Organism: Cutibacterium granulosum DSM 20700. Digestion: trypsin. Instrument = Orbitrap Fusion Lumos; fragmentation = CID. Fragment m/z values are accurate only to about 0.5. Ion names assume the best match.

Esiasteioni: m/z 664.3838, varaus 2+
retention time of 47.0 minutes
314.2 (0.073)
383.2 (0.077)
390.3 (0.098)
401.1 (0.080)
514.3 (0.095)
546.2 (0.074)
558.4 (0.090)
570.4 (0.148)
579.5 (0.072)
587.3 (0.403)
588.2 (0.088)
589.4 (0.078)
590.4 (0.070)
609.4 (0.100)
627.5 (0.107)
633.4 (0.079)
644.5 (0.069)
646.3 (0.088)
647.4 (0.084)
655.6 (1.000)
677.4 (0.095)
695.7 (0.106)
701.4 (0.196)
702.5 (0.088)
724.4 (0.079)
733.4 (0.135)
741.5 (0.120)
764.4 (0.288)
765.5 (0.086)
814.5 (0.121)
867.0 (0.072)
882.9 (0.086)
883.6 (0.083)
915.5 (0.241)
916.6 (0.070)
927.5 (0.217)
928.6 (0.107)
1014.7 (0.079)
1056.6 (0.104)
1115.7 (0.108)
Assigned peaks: 587.3: y5, 701.4: y6 +N, 814.5: y7 +L, 915.5: y8 +T, 1014.7: y9 +V, 1115.7: y10 +T, 558.4: y10^2+, 314.2: b3 +IVT, 514.3: b5 +VT, 627.5: b6 +L, 741.5: b7 +N, 570.4: y5-17, 609.4: b6-18, 724.4: b7-17, 655.6: prec-18^2+, 588.2: y5 M+1, 702.5: y6 M+1, 916.6: y8 M+1
Top hit: IVTVTLNPSIDR
How sure: 99%
Calculated mass: 1326.7507 Da
Mass error: +1.8 ppm
Matched intensity: 59%
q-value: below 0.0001
Neutral mass: 1326.753 Da